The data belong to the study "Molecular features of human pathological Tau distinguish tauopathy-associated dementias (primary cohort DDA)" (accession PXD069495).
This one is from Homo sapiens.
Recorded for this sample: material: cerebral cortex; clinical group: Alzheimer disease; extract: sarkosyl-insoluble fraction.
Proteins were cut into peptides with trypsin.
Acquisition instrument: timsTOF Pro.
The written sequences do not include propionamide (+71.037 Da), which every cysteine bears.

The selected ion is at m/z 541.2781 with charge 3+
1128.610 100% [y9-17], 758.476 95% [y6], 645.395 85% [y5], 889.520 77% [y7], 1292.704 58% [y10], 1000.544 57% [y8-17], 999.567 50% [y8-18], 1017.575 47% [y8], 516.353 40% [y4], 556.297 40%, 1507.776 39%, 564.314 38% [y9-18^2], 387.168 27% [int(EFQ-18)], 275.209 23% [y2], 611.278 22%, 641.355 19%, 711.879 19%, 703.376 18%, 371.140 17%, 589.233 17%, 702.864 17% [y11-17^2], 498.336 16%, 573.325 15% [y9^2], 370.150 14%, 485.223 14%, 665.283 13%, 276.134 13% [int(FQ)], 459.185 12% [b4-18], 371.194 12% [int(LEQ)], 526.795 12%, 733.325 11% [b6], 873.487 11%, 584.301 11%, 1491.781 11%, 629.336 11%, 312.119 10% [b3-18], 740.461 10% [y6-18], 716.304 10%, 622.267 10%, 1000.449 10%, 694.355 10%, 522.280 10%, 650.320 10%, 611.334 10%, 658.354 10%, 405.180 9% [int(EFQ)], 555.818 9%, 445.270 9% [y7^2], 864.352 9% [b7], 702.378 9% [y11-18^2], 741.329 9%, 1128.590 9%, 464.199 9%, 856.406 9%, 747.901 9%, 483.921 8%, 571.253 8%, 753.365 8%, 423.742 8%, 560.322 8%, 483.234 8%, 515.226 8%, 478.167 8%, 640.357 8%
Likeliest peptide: EAEFQQMLEQLKK 0.50; alternatively EAEFQQMIEQLKK 0.50
Measured neutral mass: 1620.812 Da